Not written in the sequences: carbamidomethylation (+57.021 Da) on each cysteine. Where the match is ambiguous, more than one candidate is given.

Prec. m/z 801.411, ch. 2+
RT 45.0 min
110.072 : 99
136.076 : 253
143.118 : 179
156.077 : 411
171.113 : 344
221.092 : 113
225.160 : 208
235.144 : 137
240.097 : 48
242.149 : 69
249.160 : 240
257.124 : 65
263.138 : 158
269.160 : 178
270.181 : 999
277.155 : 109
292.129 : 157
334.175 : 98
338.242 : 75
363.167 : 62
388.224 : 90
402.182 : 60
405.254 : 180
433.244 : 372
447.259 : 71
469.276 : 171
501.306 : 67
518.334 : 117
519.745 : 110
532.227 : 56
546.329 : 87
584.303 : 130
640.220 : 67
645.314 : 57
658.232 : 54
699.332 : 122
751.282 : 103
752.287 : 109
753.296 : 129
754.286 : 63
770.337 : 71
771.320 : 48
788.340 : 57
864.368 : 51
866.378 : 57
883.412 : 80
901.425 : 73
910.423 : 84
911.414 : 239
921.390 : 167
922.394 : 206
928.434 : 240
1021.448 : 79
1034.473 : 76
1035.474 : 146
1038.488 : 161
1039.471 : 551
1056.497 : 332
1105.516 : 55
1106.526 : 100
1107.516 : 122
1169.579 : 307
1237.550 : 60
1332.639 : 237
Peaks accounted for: 270.181 = b(3); 1039.471 = y(9)-NH3; 156.077 = y(1); 433.244 = b(4); 171.113 = b(2); 1056.497 = y(9); 1169.579 = y(10); 136.076 = imm Y; 249.160 = YI-CO internal; 928.434 = y(8); 911.414 = y(8)-NH3; 1332.639 = y(11); 143.118 = a(2); 269.160 = y(2); 469.276 = y(4); 1038.488 = y(9)-H2O; 263.138 = VY internal; 235.144 = VY-CO internal; 584.303 = y(5); 699.332 = y(6); 518.334 = a(5); 519.745 = y(9)-H2O++; 277.155 = YI internal; 110.072 = imm H; 546.329 = b(5); 910.423 = y(8)-H2O; 242.149 = IQ internal; 257.124 = QQ internal
Peptide candidates:
1) GLVYIQQTDDSLIH | 0.99
Modified residues: none
Protein: Proteasomal ubiquitin receptor ADRM1 (ADRM1, Q16186)
Protein positions: 45-58
Taxon: Homo sapiens
Residues the ladder does not order: G1-L2, Q7-T8, S11-L12

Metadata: The biological material was derived from Homo sapiens. Fragmentation by HCD.